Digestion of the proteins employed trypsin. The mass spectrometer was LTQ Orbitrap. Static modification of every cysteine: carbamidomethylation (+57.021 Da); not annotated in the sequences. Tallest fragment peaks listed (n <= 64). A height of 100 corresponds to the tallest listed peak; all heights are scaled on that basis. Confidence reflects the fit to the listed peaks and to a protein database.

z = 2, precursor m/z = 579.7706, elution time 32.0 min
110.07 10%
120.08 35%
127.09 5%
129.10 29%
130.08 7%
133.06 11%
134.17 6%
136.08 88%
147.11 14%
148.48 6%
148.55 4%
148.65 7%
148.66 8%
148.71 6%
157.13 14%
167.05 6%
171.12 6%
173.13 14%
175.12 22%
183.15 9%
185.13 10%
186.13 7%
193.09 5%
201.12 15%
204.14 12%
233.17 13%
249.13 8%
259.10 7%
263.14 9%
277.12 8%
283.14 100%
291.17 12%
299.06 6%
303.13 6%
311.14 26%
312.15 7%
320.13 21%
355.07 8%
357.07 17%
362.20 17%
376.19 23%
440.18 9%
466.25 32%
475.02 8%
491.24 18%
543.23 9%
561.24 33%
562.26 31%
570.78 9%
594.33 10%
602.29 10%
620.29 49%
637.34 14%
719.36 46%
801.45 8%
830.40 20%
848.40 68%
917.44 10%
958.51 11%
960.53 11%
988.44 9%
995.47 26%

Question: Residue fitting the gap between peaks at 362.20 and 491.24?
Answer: Between the peaks lies a gap of 129.04, matching glutamate (E), for which the residue mass is 129.04.

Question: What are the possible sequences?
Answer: YFEVEEASGK (0.99)

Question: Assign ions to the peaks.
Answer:
147.11	y1
204.14	y2
291.17	y3
362.20	y4
491.24	y5
620.29	y6
719.36	y7
848.40	y8
995.47	y9
311.14	b2
440.18	b3
129.10	y1-H2O
130.08	y1-NH3
602.29	y6-H2O
830.40	y8-H2O
283.14	a2
249.13	FE-CO internal
259.10	EE internal
277.12	FE internal
376.19	FEV internal
120.08	Imm-F
136.08	Imm-Y

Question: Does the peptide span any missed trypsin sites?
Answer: No site was missed.

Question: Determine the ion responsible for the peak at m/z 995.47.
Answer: The ion observed at m/z 995.47 is y9. It represents the last 9 residues (FEVEEASGK), charge 1+.

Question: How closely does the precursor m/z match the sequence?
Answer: We calculate m/z 579.7693, so the error is +2.2 ppm.